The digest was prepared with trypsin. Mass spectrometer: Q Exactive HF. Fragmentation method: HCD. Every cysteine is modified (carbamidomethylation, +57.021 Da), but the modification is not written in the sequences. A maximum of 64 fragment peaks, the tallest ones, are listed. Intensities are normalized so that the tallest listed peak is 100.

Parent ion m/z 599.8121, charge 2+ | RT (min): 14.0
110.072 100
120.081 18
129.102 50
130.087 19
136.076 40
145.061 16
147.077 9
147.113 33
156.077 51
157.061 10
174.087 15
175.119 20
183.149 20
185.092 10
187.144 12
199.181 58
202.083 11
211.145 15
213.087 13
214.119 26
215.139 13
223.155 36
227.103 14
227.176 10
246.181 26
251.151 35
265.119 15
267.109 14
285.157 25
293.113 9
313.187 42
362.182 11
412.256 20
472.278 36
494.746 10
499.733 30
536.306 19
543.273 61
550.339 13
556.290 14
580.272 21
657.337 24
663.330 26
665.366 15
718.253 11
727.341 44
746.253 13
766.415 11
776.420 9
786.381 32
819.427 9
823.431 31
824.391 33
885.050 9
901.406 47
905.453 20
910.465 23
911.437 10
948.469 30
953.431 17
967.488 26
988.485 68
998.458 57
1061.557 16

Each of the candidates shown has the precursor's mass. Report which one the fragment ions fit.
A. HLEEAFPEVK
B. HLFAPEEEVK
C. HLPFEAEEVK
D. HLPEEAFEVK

Pick A, HLEEAFPEVK. How many b and y ions match? 11 for A, 7 for B, 7 for C and 7 for D.

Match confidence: 0.90
Fragment annotation: 110.072 imm H, 120.081 imm F, 129.102 y1-H2O, 130.087 y1-NH3, 147.113 y1, 223.155 a2, 246.181 y2, 251.151 b2, 362.182 b3-H2O, 472.278 y4, 580.272 b5, 727.341 b6, 819.427 y7, 824.391 b7, 948.469 y8, 953.431 b8, 1061.557 y9